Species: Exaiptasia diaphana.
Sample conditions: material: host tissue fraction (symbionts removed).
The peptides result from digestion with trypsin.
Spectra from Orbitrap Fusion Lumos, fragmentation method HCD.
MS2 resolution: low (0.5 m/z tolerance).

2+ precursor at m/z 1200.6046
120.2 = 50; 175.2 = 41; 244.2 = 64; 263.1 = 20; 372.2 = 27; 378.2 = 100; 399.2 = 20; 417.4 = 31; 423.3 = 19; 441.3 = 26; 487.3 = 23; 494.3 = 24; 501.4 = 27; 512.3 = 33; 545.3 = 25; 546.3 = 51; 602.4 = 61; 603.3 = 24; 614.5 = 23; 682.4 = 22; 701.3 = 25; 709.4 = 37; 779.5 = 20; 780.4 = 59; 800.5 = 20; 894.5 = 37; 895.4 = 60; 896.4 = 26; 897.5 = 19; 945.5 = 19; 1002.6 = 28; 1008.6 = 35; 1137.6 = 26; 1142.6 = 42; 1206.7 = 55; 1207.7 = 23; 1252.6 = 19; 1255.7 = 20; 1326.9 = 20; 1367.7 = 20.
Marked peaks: 244.2 is y2 +PK; 501.4 is y5 +GSI; 614.5 is y6 +I; 800.5 is y8 +GE; 1002.6 is y10 +TT; 1206.7 is y12 +GM(+15.99); 441.3 is b4-18; 512.3 is b5-18; 682.4 is b7-18; 120.2 is immonium F; 1207.7 is y12 isotope
Top candidate: EDLTALGYFAIGM(+15.99)TTGEIGSIPK (90%)
Precursor error: +0.7 ppm
Share of listed intensity explained: 28%
Species: Exaiptasia diaphana